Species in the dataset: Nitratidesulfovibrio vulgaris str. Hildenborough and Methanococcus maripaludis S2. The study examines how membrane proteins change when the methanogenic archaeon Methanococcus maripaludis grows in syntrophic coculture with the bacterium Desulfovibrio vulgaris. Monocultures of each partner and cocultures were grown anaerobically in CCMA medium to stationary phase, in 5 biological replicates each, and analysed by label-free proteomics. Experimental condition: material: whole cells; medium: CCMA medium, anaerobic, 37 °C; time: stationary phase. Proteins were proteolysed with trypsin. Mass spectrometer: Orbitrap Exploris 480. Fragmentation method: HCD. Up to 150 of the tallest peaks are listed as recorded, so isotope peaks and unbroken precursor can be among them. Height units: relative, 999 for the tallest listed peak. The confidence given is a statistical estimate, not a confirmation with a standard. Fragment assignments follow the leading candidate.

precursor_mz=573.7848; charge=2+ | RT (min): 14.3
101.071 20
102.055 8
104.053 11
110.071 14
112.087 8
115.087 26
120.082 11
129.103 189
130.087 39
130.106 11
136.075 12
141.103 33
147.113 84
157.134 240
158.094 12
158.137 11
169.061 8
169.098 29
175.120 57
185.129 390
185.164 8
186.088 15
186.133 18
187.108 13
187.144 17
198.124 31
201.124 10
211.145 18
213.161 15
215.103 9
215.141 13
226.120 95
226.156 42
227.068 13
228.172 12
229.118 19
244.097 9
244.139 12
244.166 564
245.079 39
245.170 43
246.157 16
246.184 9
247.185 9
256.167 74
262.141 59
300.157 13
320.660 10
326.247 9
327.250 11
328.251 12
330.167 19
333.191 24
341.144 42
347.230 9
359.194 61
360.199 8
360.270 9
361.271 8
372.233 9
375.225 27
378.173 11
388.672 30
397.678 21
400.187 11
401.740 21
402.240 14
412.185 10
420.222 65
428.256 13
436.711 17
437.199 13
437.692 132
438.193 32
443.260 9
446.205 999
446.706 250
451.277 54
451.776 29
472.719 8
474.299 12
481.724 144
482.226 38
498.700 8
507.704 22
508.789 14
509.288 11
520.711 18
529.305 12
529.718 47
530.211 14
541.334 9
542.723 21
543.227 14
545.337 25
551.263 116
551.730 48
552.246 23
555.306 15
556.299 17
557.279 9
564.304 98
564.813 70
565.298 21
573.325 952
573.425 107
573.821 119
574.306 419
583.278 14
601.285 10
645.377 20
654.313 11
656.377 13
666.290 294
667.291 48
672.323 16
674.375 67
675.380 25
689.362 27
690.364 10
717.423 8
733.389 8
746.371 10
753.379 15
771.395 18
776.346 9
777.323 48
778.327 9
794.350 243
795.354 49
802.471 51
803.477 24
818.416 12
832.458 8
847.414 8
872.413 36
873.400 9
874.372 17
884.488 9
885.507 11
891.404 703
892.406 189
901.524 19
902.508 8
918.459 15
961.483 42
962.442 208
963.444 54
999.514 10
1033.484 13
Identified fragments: 175.120 is y1 +R, 333.191 is y3 +GT, 420.222 is y4 +S, 551.263 is y5 +M, 666.290 is y6 +D, 794.350 is y7 +Q, 397.678 is y7++, 891.404 is y8 +P, 446.205 is y8++, 962.442 is y9 +A, 481.724 is y9++, 185.129 is b2 +AL, 256.167 is b3 +A, 158.094 is y1-NH3, 776.346 is y7-H2O, 777.323 is y7-NH3, 388.672 is y7-H2O++, 873.400 is y8-H2O, 874.372 is y8-NH3, 437.199 is y8-H2O++, 437.692 is y8-NH3++, 472.719 is y9-H2O++, 157.134 is a2, 228.172 is a3, 141.103 is int. AP-CO, 169.098 is int. AP, 198.124 is int. PQ-CO, 226.120 is int. PQ, 412.185 is int. APQD, 101.071 is imm. Q, 104.053 is imm. M, 112.087 is imm. R-NH3, 158.137 is a2 isotope, 186.133 is b2 isotope, 438.193 is y8-NH3++ isotope, 446.706 is y8++ isotope, 482.226 is y9++ isotope, 667.291 is y6 isotope, 778.327 is y7-NH3 isotope, 795.354 is y7 isotope, 892.406 is y8 isotope, 963.444 is y9 isotope
Putative peptide: ALAPQDMSGTR
Certainty: almost certain
Modifications: none
Chemical formula: C46H79N15O17S
Calculated mass: 1145.5499 Da
Precursor mass error: +4.5 ppm
From protein: Coenzyme A biosynthesis bifunctional protein CoaBC (coaBC, Q725S1)
Residues whose order the peaks leave open: A1-L2, G9-T10